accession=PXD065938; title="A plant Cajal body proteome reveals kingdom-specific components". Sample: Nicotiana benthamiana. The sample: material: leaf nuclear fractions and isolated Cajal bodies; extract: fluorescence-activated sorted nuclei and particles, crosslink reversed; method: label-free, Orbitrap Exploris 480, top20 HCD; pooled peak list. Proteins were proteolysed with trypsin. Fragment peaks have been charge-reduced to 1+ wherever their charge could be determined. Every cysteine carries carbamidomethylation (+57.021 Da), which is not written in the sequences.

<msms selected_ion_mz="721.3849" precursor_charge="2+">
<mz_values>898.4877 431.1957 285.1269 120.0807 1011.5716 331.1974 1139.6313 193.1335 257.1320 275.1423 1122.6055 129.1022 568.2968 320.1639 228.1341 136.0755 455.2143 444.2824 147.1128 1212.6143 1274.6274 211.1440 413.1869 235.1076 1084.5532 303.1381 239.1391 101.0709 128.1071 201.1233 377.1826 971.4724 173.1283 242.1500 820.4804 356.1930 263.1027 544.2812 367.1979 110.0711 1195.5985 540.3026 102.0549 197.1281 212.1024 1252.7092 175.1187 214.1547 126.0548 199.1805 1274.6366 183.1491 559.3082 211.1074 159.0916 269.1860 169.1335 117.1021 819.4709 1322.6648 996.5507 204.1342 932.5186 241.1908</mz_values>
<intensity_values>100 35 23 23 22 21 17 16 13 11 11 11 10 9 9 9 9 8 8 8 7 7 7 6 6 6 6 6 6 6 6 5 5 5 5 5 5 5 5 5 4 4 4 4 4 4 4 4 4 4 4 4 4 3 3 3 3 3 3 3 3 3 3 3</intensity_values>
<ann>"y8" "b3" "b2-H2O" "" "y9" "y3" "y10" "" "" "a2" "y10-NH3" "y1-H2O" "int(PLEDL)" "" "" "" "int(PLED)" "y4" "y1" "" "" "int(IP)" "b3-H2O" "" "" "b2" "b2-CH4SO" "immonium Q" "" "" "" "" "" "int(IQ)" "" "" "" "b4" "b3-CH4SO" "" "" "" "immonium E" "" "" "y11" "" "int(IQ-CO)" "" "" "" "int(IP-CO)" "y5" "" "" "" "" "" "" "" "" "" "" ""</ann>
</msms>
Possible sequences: {"[Acetyl]-M[Oxidation]IQIPLEDLPSK": "strong, 85%", "something else": "very weak, 15%"}
Modified residues: acetylation on the N-terminus and oxidation on M1 | Monoisotopic mass: 1440.7534 Da | Cleavages seen: 8 of 11 | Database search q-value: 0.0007 | Measured neutral mass: 1440.755 Da